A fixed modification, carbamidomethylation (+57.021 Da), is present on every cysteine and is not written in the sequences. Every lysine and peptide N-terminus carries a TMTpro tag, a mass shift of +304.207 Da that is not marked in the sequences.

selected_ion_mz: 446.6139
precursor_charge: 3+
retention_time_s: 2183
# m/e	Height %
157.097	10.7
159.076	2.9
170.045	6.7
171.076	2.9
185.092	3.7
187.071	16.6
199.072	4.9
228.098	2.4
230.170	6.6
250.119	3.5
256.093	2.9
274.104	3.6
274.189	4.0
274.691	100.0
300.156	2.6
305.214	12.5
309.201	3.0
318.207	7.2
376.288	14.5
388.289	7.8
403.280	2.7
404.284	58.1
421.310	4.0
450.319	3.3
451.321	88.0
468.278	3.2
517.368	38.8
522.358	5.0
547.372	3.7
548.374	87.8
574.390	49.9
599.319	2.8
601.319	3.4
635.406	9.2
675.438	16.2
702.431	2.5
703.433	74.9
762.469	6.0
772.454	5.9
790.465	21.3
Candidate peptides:
- VLGESPK - 0.99
Modified residues: only the fixed ones; Formula: C48[13C]14H106N10[15N]4O17; Monoisotopic mass: 1336.8211 Da; Matched intensity: 90%; Cleavages seen: 6 of 6; Taxon: Mus musculus; Order taken from the database: none
Labelled peaks: 451.321 is y1 +K, 548.374 is y2 +P, 274.691 is y2^2+, 635.406 is y3 +S, 318.207 is y3^2+, 404.284 is b1 +V, 517.368 is b2 +L, 574.390 is b3 +G, 703.433 is b4 +E, 790.465 is b5 +S, 309.201 is y3-H2O^2+, 772.454 is b5-H2O, 376.288 is a1, 675.438 is a4, 762.469 is a5, 157.097 is internal SP-CO, 159.076 is internal GE-CO, 185.092 is internal SP, 187.071 is internal GE, 256.093 is internal GES-H2O, 274.104 is internal GES, 300.156 is internal LGE, 305.214 is intact tag

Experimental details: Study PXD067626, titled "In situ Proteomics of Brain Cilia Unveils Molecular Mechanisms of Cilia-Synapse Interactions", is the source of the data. The sample under study is from Mus musculus. Sample conditions: extract: streptavidin-enriched biotinylated proteins; fraction: fraction 6. Proteolytic enzyme: trypsin. Which fragmentation method? HCD.